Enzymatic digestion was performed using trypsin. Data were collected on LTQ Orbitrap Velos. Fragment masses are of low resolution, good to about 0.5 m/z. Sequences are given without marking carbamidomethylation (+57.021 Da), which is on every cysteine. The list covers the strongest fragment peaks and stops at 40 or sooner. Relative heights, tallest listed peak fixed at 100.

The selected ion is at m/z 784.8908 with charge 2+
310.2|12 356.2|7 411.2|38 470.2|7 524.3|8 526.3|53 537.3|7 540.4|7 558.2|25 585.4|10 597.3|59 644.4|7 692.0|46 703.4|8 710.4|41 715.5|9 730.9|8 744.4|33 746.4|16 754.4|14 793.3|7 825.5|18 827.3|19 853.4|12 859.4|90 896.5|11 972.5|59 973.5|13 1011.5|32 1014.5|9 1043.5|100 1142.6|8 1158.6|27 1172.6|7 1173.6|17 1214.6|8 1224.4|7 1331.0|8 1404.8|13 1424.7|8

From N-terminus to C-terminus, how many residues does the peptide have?
Residue count: 13.

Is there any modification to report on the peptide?
No, none.

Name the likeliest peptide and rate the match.
  ADPLEALDWFTYK (confidence 0.99)

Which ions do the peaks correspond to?
1043.5 -> y8, 859.4 -> y6, 972.5 -> y7, 597.3 -> b6, 526.3 -> b5, 692.0 -> y11^2, 710.4 -> b7, 411.2 -> y3, 744.4 -> y5, 1011.5 -> b9, 1158.6 -> b10, 558.2 -> y4, 825.5 -> b8, 973.5 -> y7 iso1, 1404.8 -> b12-H2O, 310.2 -> y2, 1172.6 -> y9, 540.4 -> y4-H2O

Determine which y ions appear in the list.
y2, y3, y4, y5, y6, y7, y8, y9 and y11.

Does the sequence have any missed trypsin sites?
No site was missed.

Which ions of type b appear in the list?
b5, b6, b7, b8, b9 and b10.

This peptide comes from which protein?
Eukaryotic translation initiation factor 3 subunit 7 (eIF-3) family protein (CGC20_6320, A0A504XAQ2), residues 37 to 49 (not unique: other genes encoding it, 2).